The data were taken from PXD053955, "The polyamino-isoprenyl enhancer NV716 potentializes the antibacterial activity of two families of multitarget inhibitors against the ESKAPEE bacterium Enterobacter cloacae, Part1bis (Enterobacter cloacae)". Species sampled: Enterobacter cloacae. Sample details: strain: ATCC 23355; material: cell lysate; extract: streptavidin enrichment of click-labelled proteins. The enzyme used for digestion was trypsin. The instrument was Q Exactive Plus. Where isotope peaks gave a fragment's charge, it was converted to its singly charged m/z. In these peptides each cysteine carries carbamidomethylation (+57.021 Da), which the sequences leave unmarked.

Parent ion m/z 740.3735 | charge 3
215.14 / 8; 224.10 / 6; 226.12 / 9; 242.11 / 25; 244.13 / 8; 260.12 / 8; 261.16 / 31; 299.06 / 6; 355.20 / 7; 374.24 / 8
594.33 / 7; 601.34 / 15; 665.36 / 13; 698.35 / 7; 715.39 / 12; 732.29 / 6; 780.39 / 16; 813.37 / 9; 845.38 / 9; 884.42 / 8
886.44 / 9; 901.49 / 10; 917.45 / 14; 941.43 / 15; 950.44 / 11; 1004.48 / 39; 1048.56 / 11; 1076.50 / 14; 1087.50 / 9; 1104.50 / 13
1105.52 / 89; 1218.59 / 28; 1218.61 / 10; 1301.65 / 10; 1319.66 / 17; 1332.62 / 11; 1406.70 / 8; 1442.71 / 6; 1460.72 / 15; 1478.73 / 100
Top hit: EIGVETGGSNVQFSVNPK[Carbamyl]TGR
How sure: outside chance
Ions assigned: 601.34 -> y_5, 715.39 -> y_6, 901.49 -> y_8, 1048.56 -> y_9, 698.35 -> y_6-NH3, 215.14 -> a_2